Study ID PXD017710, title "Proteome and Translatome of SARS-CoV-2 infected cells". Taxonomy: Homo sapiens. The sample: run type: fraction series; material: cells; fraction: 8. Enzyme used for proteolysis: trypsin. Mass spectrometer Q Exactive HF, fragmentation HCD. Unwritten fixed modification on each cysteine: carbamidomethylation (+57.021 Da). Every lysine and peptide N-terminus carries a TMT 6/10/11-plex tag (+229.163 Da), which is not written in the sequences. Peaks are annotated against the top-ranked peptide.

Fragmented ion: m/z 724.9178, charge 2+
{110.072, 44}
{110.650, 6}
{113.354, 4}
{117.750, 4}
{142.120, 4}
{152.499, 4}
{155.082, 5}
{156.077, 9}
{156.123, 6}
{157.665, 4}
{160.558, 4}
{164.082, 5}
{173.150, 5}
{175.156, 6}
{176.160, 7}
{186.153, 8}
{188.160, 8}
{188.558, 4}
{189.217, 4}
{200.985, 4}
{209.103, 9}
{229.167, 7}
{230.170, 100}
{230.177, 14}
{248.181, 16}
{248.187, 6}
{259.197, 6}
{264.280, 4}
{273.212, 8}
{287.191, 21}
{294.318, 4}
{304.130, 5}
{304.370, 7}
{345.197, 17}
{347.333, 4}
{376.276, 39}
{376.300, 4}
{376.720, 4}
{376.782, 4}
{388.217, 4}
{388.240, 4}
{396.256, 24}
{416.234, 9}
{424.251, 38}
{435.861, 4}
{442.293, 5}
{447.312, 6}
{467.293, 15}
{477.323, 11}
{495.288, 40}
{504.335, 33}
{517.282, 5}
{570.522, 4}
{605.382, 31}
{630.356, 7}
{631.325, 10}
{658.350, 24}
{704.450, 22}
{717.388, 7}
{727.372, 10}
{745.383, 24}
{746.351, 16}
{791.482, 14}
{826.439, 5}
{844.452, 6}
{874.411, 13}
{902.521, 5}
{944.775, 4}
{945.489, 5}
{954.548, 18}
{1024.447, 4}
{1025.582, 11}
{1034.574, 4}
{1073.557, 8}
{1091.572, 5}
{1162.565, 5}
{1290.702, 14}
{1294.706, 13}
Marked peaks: 376.276 is y1+, 447.312 is y2+, 504.335 is y3+, 605.382 is y4+, 704.450 is y5+, 791.482 is y6+, 954.548 is y7+, 1025.582 is y8+, 287.191 is b1+, 424.251 is b2+, 495.288 is b3+, 658.350 is b4+, 745.383 is b5+, 844.452 is b6+, 1073.557 is b9+, 727.372 is b5-H2O+, 826.439 is b6-H2O+, 259.197 is a1+, 396.256 is a2+, 467.293 is a3+, 630.356 is a4+, 717.388 is a5+, 209.103 is internal-HA, 110.072 is immonium H, 230.170 is cleaved tag
Sequence: GHAYSVTGAK, 99%
Mods: only the fixed ones | Calculated monoisotopic mass: 1447.8189 Da | Precursor mass error: +1.5 ppm | Share of listed intensity explained: 62% | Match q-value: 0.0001 | Protein match: Calpain-1 catalytic subunit (CAPN1, P07384) | Position in protein: 271-280 | Taxon: Homo sapiens | Residues whose order the peaks leave open: none
Probably co-isolated: DATNDQVTK, 2+, precursor 725.40. Ions: 416.234 is b2+, 477.323 is y2+, 517.282 is b3+, 631.325 is b4+, 746.351 is b5+, 874.411 is b6+, 1034.574 is y7+